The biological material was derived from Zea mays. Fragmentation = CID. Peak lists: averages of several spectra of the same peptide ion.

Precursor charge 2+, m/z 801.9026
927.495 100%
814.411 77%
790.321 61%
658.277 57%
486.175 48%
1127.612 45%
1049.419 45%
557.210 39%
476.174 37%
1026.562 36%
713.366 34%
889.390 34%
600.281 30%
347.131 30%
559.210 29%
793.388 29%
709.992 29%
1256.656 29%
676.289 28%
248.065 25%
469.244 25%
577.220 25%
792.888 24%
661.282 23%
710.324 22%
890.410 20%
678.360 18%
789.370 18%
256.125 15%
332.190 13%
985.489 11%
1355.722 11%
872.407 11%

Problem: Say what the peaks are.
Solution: {"332.190": "y(4)", "469.244": "y(5)", "600.281": "y(6)", "713.366": "y(7)", "814.411": "y(8)", "927.495": "y(9)", "1026.562": "y(10)", "1127.612": "y(11)", "1256.656": "y(12)", "1355.722": "y(13)", "678.360": "y(13)++", "248.065": "b(2)", "347.131": "b(3)", "476.174": "b(4)", "577.220": "b(5)", "676.289": "b(6)", "789.370": "b(7)", "890.410": "b(8)", "559.210": "b(5)-H2O", "658.277": "b(6)-H2O", "872.407": "b(8)-H2O", "985.489": "b(9)-H2O", "792.888": "precursor-H2O++", "793.388": "precursor-NH3++"}

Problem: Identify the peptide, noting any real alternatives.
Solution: SC(+57.02)VETVLTLMHAGGK (0.99)

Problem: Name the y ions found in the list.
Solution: y4, y5, y6, y7, y8, y9, y10, y11, y12 and y13.